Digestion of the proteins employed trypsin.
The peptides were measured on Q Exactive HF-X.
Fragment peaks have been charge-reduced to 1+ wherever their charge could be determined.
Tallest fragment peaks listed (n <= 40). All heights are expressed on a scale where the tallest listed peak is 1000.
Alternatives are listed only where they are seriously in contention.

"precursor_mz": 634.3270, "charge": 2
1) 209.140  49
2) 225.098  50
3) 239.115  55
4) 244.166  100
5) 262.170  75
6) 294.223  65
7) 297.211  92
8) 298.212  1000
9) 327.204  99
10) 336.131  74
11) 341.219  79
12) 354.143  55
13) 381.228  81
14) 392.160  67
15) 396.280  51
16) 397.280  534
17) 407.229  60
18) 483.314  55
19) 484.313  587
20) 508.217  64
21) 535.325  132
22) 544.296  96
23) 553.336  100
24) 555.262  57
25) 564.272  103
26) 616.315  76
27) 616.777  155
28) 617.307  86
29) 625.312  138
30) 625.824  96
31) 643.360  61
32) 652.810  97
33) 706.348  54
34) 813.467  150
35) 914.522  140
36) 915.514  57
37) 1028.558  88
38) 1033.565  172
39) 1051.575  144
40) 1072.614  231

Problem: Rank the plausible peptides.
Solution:
#1 ESHTAVVYTEK[Label:2H(4)], confident

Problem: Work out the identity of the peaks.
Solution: y(3) = 381.23 | y(4) = 544.30 | y(5) = 643.36 | y(7) = 813.47 | y(7)^2 = 407.23 | y(8) = 914.52 | y(9) = 1051.58 | b(3) = 354.14 | y(2)-18 = 262.17 | y(9)-18 = 1033.57 | b(3)-18 = 336.13 | b(5)-18 = 508.22 | b(7)-18 = 706.35 | precursor-18^2 = 625.31 | precursor-17^2 = 625.82